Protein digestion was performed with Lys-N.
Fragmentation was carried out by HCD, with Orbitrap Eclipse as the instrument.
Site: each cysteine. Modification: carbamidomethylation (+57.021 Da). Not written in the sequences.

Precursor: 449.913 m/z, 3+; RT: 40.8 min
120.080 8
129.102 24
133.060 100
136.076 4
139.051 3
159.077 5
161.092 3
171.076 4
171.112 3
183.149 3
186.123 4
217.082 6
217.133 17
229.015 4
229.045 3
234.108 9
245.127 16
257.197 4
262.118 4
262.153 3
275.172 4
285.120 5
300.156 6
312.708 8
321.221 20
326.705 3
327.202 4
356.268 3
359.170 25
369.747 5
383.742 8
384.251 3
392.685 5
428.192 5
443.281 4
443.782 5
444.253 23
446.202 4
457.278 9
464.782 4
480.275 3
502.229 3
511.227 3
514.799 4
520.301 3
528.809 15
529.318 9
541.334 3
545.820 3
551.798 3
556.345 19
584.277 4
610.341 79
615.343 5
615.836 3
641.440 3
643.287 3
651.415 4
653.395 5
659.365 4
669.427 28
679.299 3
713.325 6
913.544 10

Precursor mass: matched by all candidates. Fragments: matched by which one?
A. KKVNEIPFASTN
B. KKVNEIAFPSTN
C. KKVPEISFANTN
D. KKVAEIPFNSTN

Chosen: D (KKVAEIPFNSTN).

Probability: 99%
Fragment matches: 133.060 = y1, 234.108 = y2, 679.299 = y6, 257.197 = b2, 129.102 = b2²⁺, 356.268 = b3, 556.345 = b5, 669.427 = b6, 383.742 = b7²⁺, 913.544 = b8, 457.278 = b8²⁺, 217.082 = y2-NH3, 651.415 = b6-H2O, 326.705 = b6-NH3²⁺, 300.156 = internal VAE, 359.170 = internal PFN, 446.202 = internal PFNS, 120.080 = immonium F